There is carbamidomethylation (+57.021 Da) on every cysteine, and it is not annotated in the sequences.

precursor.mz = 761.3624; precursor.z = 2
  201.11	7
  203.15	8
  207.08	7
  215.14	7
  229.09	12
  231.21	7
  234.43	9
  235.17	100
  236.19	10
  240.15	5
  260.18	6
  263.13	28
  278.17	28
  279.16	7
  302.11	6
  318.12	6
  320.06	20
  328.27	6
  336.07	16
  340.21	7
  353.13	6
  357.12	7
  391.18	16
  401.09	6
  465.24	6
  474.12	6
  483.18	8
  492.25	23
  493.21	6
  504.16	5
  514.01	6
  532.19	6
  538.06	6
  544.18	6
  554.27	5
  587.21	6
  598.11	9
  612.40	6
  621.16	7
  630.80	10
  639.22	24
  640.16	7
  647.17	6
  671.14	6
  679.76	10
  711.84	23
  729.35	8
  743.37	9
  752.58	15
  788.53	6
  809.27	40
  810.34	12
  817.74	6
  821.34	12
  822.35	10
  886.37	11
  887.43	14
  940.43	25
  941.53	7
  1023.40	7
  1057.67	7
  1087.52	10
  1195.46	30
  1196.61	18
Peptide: VYGDM[Oxidation]MGLFTIMK [very likely] / VYGDMM[Oxidation]GLFTIMK [long shot]
The doubt is over which residue is modified.
Formula: C68H108N14O19S3
Calculated monoisotopic mass: 1520.7077 Da
Error: +1.7 ppm
Backbone bonds with an ion: 10 of 12
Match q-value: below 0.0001
Protein match: Argininosuccinate lyase (argH, O34858)
Position in protein: 299-311
Protein's organism: Bacillus subtilis
Measured neutral mass: 1520.710 Da
Order not shown by the fragments: G7-L8, M12-K13
Assigned peaks (best match):
  201.11	7 <?>
  203.15	8 <?>
  207.08	7 <?>
  215.14	7 <?>
  229.09	12 <?>
  231.21	7 <?>
  234.43	9 <?>
  235.17	100 <a2>
  236.19	10 <?>
  240.15	5 <?>
  260.18	6 <y2-H2O>
  263.13	28 <b2>
  278.17	28 <y2>
  279.16	7 <?>
  302.11	6 <b3-H2O>
  318.12	6 <?>
  320.06	20 <b3>
  328.27	6 <?>
  336.07	16 <?>
  340.21	7 <?>
  353.13	6 <?>
  357.12	7 <?>
  391.18	16 <y3>
  401.09	6 <?>
  465.24	6 <?>
  474.12	6 <?>
  483.18	8 <?>
  492.25	23 <y4>
  493.21	6 <y4 13C>
  504.16	5 <?>
  514.01	6 <?>
  532.19	6 <?>
  538.06	6 <?>
  544.18	6 <?>
  554.27	5 <a5>
  587.21	6 <?>
  598.11	9 <?>
  612.40	6 <?>
  621.16	7 <?>
  630.80	10 <?>
  639.22	24 <y5>
  640.16	7 <y5 13C>
  647.17	6 <?>
  671.14	6 <?>
  679.76	10 <?>
  711.84	23 <y12^2>
  729.35	8 <?>
  743.37	9 <?>
  752.58	15 <?>
  788.53	6 <?>
  809.27	40 <y7>
  810.34	12 <y7 13C>
  817.74	6 <?>
  821.34	12 <?>
  822.35	10 <?>
  886.37	11 <?>
  887.43	14 <?>
  940.43	25 <y8>
  941.53	7 <y8 13C>
  1023.40	7 <?>
  1057.67	7 <?>
  1087.52	10 <y9>
  1195.46	30 <?>
  1196.61	18 <?>

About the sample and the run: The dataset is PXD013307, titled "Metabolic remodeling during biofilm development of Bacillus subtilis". Organism(s): Bacillus subtilis subsp. subtilis NCIB 3610 = ATCC 6051 = DSM 10. Sample conditions: strain: NCIB 3610; material: pellicle biofilm cells; time: 28 h. The protease here was trypsin. Precursors were fragmented using HCD. Fragment m/z values are accurate only to about 0.5.